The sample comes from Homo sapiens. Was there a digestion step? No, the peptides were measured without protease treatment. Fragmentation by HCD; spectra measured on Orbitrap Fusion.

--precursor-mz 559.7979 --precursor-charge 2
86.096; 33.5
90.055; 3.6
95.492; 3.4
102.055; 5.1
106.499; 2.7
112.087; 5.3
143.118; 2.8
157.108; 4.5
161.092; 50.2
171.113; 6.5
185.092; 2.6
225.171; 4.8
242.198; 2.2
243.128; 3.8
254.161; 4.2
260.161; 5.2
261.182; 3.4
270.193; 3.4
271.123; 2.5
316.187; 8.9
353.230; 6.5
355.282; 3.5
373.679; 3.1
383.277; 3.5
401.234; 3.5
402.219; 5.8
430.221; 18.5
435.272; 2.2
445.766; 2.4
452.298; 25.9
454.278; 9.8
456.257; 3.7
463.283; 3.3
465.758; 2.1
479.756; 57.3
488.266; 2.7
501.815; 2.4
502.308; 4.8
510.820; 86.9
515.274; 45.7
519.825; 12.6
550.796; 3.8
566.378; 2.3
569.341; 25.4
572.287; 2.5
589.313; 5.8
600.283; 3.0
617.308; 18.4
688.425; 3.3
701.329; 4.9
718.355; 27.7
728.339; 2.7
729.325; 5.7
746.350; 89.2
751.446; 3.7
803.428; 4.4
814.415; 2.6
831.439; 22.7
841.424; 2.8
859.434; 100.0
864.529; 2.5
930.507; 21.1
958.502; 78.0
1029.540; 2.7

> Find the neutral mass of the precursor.
It comes to 1117.581 Da, via (m/z − 1.00728) × 2.

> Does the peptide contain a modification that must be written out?
Nope.

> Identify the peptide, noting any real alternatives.
RMISEELVAA
Conf.: 99%
Alternative assignments: -

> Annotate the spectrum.
86.096: immonium L/I, 90.055: y1, 102.055: immonium E, 112.087: immonium R-NH3, 143.118: internal VA-CO, 161.092: y2, 171.113: internal VA, 260.161: y3, 271.123: b2-NH3, 373.679: b6++, 401.234: b3, 430.221: b7++, 479.756: b8++, 488.266: b4, 515.274: b9++, 550.796: p-H2O++, 589.313: a5, 600.283: b5-NH3, 617.308: b5, 718.355: y7, 728.339: b6-H2O, 729.325: b6-NH3, 746.350: b6, 831.439: y8, 841.424: b7-H2O, 859.434: b7, 930.507: a8, 958.502: b8, 1029.540: b9